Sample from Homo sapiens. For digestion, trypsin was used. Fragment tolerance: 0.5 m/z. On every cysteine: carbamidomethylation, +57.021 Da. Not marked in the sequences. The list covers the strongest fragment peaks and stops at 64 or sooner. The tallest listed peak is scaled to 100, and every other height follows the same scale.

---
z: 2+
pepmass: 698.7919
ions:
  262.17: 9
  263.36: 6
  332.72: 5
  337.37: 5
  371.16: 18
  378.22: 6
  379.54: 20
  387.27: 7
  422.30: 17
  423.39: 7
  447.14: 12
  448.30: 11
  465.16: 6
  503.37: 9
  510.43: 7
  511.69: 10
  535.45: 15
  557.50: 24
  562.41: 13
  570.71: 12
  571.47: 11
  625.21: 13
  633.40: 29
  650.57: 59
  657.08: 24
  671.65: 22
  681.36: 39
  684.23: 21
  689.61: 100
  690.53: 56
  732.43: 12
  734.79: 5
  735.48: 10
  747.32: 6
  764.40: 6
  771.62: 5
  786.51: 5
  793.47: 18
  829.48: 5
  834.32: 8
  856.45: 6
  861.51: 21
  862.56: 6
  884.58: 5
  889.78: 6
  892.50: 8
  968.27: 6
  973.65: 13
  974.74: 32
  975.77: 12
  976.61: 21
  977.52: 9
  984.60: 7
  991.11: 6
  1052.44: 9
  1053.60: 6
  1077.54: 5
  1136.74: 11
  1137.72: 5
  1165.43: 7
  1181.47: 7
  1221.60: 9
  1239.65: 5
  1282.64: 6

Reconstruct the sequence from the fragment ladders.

Converting the precursor at m/z 698.7919 (2+) to neutral mass gives 1395.569 Da.

Take water plus a proton (19.018) as the start and read the y series from the C-terminus:
y2 262.17: +243.15 = a gap (could be D + K/Q, or E + N, or G + W, or R + S, in either order)
y3 422.30: +160.13 = C(+57.02)
y5 633.40: +211.10 = a gap (could be N + P, in either order)
y6 793.47: +160.07 = C(+57.02)
y7 892.50: +99.03 = V
y8 1052.44: +159.94 = C(+57.02)
y9 1181.47: +129.03 = E
Going from the last y ion to the whole peptide (MH+): 215.11 = a gap (could be K/Q + S, or N + T, in either order)

We read the b series from the N-terminus, starting from a proton (1.007):
b? 764.40: +763.39 = a gap that this step does not resolve
b? 861.51: +97.11 = P

Across the two ladders, b 861.51 to the complement of y 422.30: 113.77 = N

That gives <gap 215.11>ECVCPNC<gap 243.15>; these steps do not settle the rest.

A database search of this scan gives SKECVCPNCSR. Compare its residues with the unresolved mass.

SK weighs 215.127, for the gap of 215.11.
SR weighs 243.133, for the gap of 243.15.
The peptide's calculated mass is 1395.569 Da.

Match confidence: confident
Marked peaks: 262.17: y2, 422.30: y3, 633.40: y5, 793.47: y6, 892.50: y7, 447.14: y7^2, 1052.44: y8, 1181.47: y9, 764.40: b6, 861.51: b7, 747.32: b6-NH3, 689.61: precursor-H2O^2, 423.39: y3 isotope, 862.56: b7 isotope, 1053.60: y8 isotope